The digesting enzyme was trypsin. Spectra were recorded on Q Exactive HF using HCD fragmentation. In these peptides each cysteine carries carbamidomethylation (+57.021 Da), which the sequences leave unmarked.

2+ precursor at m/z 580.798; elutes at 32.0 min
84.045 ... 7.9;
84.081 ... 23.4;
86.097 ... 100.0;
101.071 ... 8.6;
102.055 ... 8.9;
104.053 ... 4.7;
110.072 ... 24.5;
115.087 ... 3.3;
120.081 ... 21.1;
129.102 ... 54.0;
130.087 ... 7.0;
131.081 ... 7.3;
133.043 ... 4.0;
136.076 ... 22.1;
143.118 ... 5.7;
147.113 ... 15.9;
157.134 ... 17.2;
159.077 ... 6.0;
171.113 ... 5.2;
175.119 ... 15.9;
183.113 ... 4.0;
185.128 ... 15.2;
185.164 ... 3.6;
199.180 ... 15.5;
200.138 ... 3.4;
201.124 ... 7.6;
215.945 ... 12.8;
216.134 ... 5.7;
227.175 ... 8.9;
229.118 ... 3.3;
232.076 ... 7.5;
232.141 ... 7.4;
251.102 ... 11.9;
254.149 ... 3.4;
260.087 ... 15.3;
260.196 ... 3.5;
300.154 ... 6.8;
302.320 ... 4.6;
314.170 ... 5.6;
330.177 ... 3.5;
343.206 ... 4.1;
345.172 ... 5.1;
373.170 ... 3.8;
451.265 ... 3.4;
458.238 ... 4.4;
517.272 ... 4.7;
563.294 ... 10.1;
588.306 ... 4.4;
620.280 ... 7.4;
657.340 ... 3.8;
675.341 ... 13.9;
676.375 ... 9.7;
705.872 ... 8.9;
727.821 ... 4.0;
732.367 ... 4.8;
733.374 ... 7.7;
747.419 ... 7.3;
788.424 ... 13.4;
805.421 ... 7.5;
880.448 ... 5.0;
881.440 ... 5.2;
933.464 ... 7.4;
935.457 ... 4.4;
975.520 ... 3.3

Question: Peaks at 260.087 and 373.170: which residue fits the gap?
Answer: Difference 113.083, in line with leucine or isoleucine (L/I) (residue mass 113.084).

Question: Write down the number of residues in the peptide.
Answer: Residue count: 12.

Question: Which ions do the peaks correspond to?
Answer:
175.119: y1
232.141: y2
517.272: y5
588.306: y6
675.341: y7
788.424: y8
260.087: b3
373.170: b4
86.097: immonium L/I

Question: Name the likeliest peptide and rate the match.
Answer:
1. SGDILSAGLDGR (0.99)

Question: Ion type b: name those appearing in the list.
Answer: b3 and b4.